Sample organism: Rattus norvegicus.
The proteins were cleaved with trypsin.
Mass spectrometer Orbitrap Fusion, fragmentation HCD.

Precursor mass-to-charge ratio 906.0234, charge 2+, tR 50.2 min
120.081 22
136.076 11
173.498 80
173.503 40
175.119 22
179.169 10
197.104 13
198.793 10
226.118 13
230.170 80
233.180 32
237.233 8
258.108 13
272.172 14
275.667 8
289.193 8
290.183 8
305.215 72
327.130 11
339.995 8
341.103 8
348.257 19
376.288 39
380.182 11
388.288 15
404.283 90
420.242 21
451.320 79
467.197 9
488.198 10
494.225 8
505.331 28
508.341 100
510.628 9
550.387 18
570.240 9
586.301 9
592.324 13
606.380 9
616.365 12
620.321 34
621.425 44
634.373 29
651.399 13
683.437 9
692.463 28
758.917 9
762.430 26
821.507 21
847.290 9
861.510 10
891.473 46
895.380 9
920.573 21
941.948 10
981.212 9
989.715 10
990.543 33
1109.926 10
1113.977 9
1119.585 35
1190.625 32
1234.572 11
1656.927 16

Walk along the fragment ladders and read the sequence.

Precursor m/z 906.0234 at 2+ works out to 1810.032 Da neutral mass.

Reading from the C-terminal end, the y series starts at water plus a proton (19.018):
y1 451.320: +432.302 = K(+304.21)
y2 508.341: +57.021 = G
y3 621.425: +113.084 = L/I
y4 692.463: +71.038 = A
y5 821.507: +129.044 = E
y6 920.573: +99.066 = V
Gap from the last y ion to MH+: 890.47 = residues left unassigned

b series | from N-terminus | start H+ (1.007):
b1 404.283: +403.276 = V with the terminal +304.21
b2 505.331: +101.048 = T
b3 634.373: +129.042 = E
b4 762.430: +128.057 = Q
b5 891.473: +129.043 = E
b6 990.543: +99.070 = V
b7 1119.585: +129.042 = E
b8 1190.625: +71.040 = A
End of the b ladder to MH+ - H2O: 602.40 = residues left unassigned

With a calculated mass of 1810.033 Da, [+304.2071]-VTEQEVEAIGK[+304.2071] is the matched peptide. Caveat: nothing in these steps tells L from I.

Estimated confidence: almost certain, 99%
Fragment annotation:
y2	508.341
b1	404.283
y1	451.320
tag ion	305.215
b5	891.473
y3	621.425
a1	376.288
b7	1119.585
b6	990.543
b8	1190.625
b3	634.373
y4	692.463
b2	505.331
b4	762.430
y5	821.507
y6	920.573
internal EQ	258.108
b3-H2O	616.365
internal TEQE	488.198
a3	606.380